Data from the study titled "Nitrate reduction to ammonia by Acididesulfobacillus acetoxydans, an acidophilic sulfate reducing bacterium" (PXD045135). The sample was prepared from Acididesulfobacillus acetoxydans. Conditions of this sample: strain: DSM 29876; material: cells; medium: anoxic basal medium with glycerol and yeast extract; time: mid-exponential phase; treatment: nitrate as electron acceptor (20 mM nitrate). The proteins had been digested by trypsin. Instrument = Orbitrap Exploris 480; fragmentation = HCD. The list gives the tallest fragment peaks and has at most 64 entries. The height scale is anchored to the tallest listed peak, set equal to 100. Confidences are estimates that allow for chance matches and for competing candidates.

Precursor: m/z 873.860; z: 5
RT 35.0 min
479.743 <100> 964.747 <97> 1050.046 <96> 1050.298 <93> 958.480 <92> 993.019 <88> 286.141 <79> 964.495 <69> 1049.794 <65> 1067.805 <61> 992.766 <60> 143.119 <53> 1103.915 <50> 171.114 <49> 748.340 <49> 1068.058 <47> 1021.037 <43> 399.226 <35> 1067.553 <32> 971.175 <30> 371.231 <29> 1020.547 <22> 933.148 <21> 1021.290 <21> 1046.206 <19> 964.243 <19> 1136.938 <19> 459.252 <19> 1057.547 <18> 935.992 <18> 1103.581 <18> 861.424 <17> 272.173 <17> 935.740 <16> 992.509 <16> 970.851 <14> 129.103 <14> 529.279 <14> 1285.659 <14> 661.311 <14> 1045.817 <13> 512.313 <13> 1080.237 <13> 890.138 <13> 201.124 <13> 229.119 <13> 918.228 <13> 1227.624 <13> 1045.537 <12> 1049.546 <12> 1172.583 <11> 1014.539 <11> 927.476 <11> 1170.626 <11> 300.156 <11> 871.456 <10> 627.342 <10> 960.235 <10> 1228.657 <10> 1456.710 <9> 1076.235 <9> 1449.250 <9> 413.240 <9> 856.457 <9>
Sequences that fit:
  VADLIDANAEKLAMIETLDNGKPIRETTGIDVPLSSDHFR (confidence 90%)
PTMs: none
Formula: C189H310N52O64S
Monoisotopic mass: 4364.2322 Da
Explained intensity: 42%
Cleavages seen: 20 of 39
Protein match: Aldehyde dehydrogenase B (DEACI_0771, A0A8S0WW96)
Residues: 77-116
Taxon: Acididesulfobacillus acetoxydans
Annotation:
| m/z | ion |
|---|---|
| 143.119 | a2 |
| 171.114 | b2 |
| 286.141 | b3 |
| 300.156 | int(ADL) |
| 371.231 | a4 |
| 399.226 | b4 |
| 413.240 | int(ADLI) |
| 459.252 | y3 |
| 479.743 | y8++ |
| 512.313 | b5 |
| 529.279 | y9++ |
| 627.342 | b6 |
| 661.311 | y5 |
| 748.340 | y6 |
| 856.457 | y23+++ |
| 861.424 | y7 |
| 890.138 | y24+++ |
| 933.148 | y25+++ |
| 958.480 | y8 |
| 970.851 | y26+++ |
| 1014.539 | y27+++ |
| 1020.547 | y18++ |
| 1057.547 | y9 |
| 1103.581 | b31+++ |
| 1103.915 | b31+++ M+1 |
| 1172.583 | y10 |
| 1227.624 | y22++ |
| 1285.659 | y11 |